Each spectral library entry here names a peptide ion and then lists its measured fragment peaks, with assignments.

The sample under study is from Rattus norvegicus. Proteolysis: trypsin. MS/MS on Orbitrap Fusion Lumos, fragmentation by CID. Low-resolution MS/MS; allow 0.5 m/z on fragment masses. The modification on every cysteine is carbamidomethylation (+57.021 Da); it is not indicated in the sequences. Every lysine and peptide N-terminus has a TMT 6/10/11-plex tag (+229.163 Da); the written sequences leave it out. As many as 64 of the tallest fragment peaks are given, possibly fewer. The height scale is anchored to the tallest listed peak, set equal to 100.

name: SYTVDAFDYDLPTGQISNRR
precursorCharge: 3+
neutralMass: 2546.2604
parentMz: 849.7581
masses: [398.3, 506.5, 515.1, 526.9, 562.5, 563.2, 571.5, 572.5, 628.6, 680.3, 684.7, 685.5, 710.6, 711.4, 749.0, 750.0, 795.4, 796.4, 805.1, 806.1, 811.5, 813.8, 817.0, 828.8, 830.2, 833.9, 834.9, 835.5, 837.5, 840.8, 866.5, 876.9, 877.6, 894.6, 950.0, 950.8, 963.4, 968.9, 969.7, 975.1, 984.5, 997.4, 1002.5, 1011.6, 1012.5, 1013.4, 1014.7, 1015.7, 1081.6, 1082.5, 1107.7, 1116.4, 1124.6, 1128.6, 1129.5, 1150.9, 1159.9, 1164.2, 1187.3, 1195.4, 1196.5, 1406.7, 1407.7, 1519.8]
heights: [3, 3, 9, 4, 10, 6, 100, 4, 4, 3, 5, 3, 56, 4, 4, 5, 26, 10, 3, 4, 11, 5, 5, 21, 5, 6, 8, 4, 14, 5, 8, 20, 22, 4, 5, 5, 4, 6, 4, 4, 3, 5, 4, 12, 5, 5, 6, 4, 10, 3, 11, 6, 4, 28, 15, 6, 4, 3, 6, 9, 17, 26, 15, 5]
assignment: [null, null, "y9++ or y4-NH3", null, "y10-H2O++", null, "y10++", null, null, "b4", null, null, "y12++", null, null, null, "b5", "b5 M+1", null, null, null, null, null, null, null, null, null, null, null, null, "b6", "y15++", null, null, null, null, null, null, null, null, null, null, null, "y9-NH3", "y9-NH3 M+1", null, null, null, null, null, null, null, null, "b8", "b8 M+1", null, null, null, "b19++", null, null, "b10", "b10 M+1", "b11"]
Certainty: very high

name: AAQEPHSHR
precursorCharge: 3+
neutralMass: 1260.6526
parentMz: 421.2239
masses: [151.1, 175.1, 207.1, 235.1, 241.0, 250.6, 268.9, 273.7, 277.2, 307.0, 308.2, 308.8, 317.3, 318.2, 326.9, 334.4, 355.0, 363.2, 372.2, 375.7, 376.8, 383.6, 385.1, 388.3, 389.2, 391.3, 393.2, 395.6, 399.3, 400.2, 401.1, 401.8, 402.9, 404.1, 405.2, 406.6, 409.3, 410.2, 412.4, 415.3, 416.2, 432.4, 438.9, 441.1, 475.9, 500.3, 521.3, 530.3, 535.3, 536.2, 544.4, 545.4, 546.2, 552.5, 553.4, 559.1, 601.3, 628.5, 629.3, 630.2, 633.3, 634.2, 667.2, 684.4]
heights: [2, 13, 4, 8, 4, 2, 4, 7, 2, 4, 15, 3, 61, 2, 3, 2, 3, 4, 6, 2, 3, 2, 3, 15, 16, 6, 3, 3, 22, 4, 6, 5, 100, 6, 3, 3, 13, 4, 10, 49, 3, 7, 14, 3, 6, 10, 2, 15, 12, 11, 22, 2, 2, 5, 10, 3, 4, 2, 49, 10, 13, 3, 3, 2]
assignment: [null, "y1", null, null, null, null, null, null, null, null, "y5-H2O++", null, "y5++", null, null, null, null, null, "b2", null, null, null, null, null, null, null, null, null, "y3", "y3 M+1", null, null, null, null, null, null, null, null, null, "prec-H2O+++", null, null, null, null, null, "b3", null, null, "b8-H2O++", null, "b8++", null, null, null, null, null, null, null, "b4", "b4 M+1", "y5", "y5 M+1", null, null]
Certainty: very high

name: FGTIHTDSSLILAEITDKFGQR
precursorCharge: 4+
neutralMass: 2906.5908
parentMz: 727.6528
masses: [393.5, 432.9, 443.8, 492.5, 501.3, 502.0, 535.4, 536.3, 545.3, 570.6, 579.5, 597.6, 606.1, 615.3, 621.6, 627.1, 630.5, 631.5, 636.1, 637.0, 645.1, 648.4, 649.4, 656.5, 662.3, 671.7, 678.5, 687.4, 692.4, 693.1, 697.4, 698.1, 701.5, 702.5, 710.2, 712.1, 714.3, 719.1, 748.4, 749.2, 751.6, 754.3, 758.1, 800.3, 810.7, 811.5, 818.6, 845.2, 849.2, 858.1, 860.0, 867.3, 868.1, 899.6, 910.8, 911.8, 912.7, 954.6, 1011.9, 1012.7, 1013.9, 1062.5, 1063.4, 1229.7]
heights: [21, 39, 11, 25, 18, 17, 18, 10, 12, 29, 32, 27, 10, 58, 11, 11, 10, 11, 58, 11, 14, 27, 20, 16, 26, 78, 9, 12, 11, 14, 27, 47, 24, 12, 13, 17, 24, 94, 38, 15, 17, 100, 19, 9, 82, 22, 21, 11, 9, 11, 9, 23, 12, 9, 22, 21, 10, 67, 35, 18, 10, 73, 22, 12]
assignment: ["b5++", "y5++", "b6++", null, "b7++", null, "b3", null, null, null, null, null, null, null, null, null, null, null, null, null, "b10++", "b4", null, null, null, null, null, null, null, null, "y10++", null, "b11++", null, null, null, null, null, null, null, null, "y11++ or y18+++", "b12++", null, "y12++", null, null, null, null, "b14++ or y13-H2O++", null, "y13++", null, null, "y14++", null, null, null, "y16++", null, null, "y17++", null, null]
Certainty: very high

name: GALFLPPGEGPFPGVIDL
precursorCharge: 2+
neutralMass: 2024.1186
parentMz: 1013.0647
masses: [358.2, 367.2, 471.3, 482.3, 613.4, 614.4, 618.4, 619.4, 703.5, 730.6, 731.5, 732.5, 783.7, 784.5, 819.6, 825.2, 828.5, 833.9, 857.5, 858.4, 881.4, 890.0, 890.6, 914.5, 915.5, 916.6, 931.1, 935.5, 936.5, 944.8, 948.1, 952.7, 956.7, 982.6, 995.5, 1004.5, 1048.6, 1049.6, 1057.3, 1097.7, 1111.7, 1112.7, 1163.6, 1164.6, 1168.8, 1169.7, 1197.7, 1198.6, 1276.7, 1277.7, 1294.8, 1295.8, 1296.7, 1297.4, 1394.8, 1395.8, 1407.8, 1408.8, 1412.9, 1413.8, 1414.9, 1555.9, 1666.0, 1667.1]
heights: [1, 2, 3, 2, 24, 8, 13, 5, 2, 5, 100, 50, 1, 1, 2, 2, 2, 22, 3, 2, 2, 5, 15, 16, 10, 1, 2, 3, 2, 1, 3, 1, 1, 1, 2, 3, 5, 4, 2, 3, 19, 16, 4, 3, 4, 4, 1, 2, 1, 2, 62, 87, 5, 1, 1, 1, 3, 4, 28, 42, 2, 2, 1, 3]
assignment: ["b2", null, "b3", null, "y6", "y6 M+1", "b4", "b4 M+1", "a5", null, "b5", "b5 M+1", null, null, null, null, "b6", null, "y8", "y8 M+1", null, null, null, "y9", "y9 M+1", null, null, null, null, null, null, null, null, "b8", null, null, null, null, null, null, "b9", "b9 M+1", null, null, "b10", "b10 M+1", null, null, "y13-H2O", null, "y13", null, null, null, "b12-H2O", null, "y14", null, "b12", null, null, null, "b15", null]
Certainty: very high